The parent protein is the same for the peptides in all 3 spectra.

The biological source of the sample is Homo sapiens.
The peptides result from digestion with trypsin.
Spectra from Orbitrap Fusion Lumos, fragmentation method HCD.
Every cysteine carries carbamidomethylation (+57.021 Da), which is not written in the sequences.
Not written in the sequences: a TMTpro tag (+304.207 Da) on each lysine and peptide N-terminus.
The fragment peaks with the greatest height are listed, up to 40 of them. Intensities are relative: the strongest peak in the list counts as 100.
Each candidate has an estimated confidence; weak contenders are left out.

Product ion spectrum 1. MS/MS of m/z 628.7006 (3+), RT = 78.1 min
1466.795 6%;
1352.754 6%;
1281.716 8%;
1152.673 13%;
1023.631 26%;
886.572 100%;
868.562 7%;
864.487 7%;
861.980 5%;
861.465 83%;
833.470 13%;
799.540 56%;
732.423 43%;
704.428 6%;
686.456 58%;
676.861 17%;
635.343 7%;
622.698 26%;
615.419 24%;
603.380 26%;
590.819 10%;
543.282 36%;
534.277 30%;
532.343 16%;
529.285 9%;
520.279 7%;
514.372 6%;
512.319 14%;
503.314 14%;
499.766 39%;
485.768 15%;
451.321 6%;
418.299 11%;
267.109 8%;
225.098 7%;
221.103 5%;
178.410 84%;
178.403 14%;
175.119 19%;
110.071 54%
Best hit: LNAEEHSIATLLLR
Estimated probability: 99%
Identified fragments: 110.071 -> immonium H, 175.119 -> y(1), 225.098 -> HS internal, 267.109 -> EH internal, 418.299 -> b(1), 499.766 -> b(6)++, 503.314 -> y(9)-H2O++, 512.319 -> y(9)++, 514.372 -> y(4), 532.343 -> b(2), 534.277 -> b(7)-H2O++, 543.282 -> b(7)++, 590.819 -> b(8)-H2O++, 603.380 -> b(3), 615.419 -> y(5), 622.698 -> precursor-H2O+++, 635.343 -> b(9)++, 676.861 -> b(10)-H2O++, 686.456 -> y(6), 704.428 -> a(4), 732.423 -> b(4), 799.540 -> y(7), 833.470 -> a(5), 861.465 -> b(5), 868.562 -> y(8)-H2O, 886.572 -> y(8), 1023.631 -> y(9), 1152.673 -> y(10), 1281.716 -> y(11), 1352.754 -> y(12), 1466.795 -> y(13)

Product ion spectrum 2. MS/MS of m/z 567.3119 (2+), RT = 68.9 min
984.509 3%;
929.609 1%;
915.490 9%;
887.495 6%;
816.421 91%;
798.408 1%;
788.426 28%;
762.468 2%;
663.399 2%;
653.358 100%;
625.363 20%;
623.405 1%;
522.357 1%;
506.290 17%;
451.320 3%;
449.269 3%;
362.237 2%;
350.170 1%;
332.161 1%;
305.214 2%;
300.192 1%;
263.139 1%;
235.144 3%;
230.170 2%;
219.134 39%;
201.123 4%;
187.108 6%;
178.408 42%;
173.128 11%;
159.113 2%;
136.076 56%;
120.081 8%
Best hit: GSGFYVSL
Estimated probability: 99%
Identified fragments: 120.081 -> immonium F, 136.076 -> immonium Y, 159.113 -> VS-CO internal, 187.108 -> VS internal, 201.123 -> y(2)-H2O, 219.134 -> y(2), 235.144 -> YV-CO internal, 263.139 -> YV internal, 300.192 -> y(3)-H2O, 305.214 -> whole tag, 332.161 -> YVS-H2O internal, 350.170 -> YVS internal, 362.237 -> b(1), 449.269 -> b(2), 506.290 -> b(3), 625.363 -> a(4), 653.358 -> b(4), 788.426 -> a(5), 798.408 -> b(5)-H2O, 816.421 -> b(5), 887.495 -> a(6), 915.490 -> b(6), 984.509 -> b(7)-H2O

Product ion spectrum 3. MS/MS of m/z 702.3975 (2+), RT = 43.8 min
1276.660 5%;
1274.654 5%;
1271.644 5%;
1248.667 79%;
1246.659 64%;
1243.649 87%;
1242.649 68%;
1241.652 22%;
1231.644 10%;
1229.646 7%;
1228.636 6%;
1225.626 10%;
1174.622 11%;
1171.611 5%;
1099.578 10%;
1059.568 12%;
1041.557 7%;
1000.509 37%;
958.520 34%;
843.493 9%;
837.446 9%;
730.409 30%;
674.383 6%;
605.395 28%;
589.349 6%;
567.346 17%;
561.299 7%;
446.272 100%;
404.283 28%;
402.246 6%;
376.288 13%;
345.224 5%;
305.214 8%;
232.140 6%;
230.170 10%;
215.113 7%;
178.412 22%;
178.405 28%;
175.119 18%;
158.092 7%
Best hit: VYYIDTLGR
Estimated probability: 99%
Identified fragments: 158.092 -> y(1)-NH3, 175.119 -> y(1), 215.113 -> y(2)-NH3, 232.140 -> y(2), 305.214 -> whole tag, 345.224 -> y(3), 376.288 -> a(1), 404.283 -> b(1), 446.272 -> y(4), 561.299 -> y(5), 567.346 -> b(2), 674.383 -> y(6), 730.409 -> b(3), 837.446 -> y(7), 843.493 -> b(4), 958.520 -> b(5), 1000.509 -> y(8), 1041.557 -> b(6)-H2O, 1059.568 -> b(6)

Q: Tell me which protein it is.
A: NudC domain-containing protein 1 (NUDCD1, Q96RS6).

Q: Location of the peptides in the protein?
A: VYYIDTLGR (75-83), LNAEEHSIATLLLR (173-186), GSGFYVSL (196-203).

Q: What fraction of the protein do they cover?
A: They cover 31 of 583 residues (5%).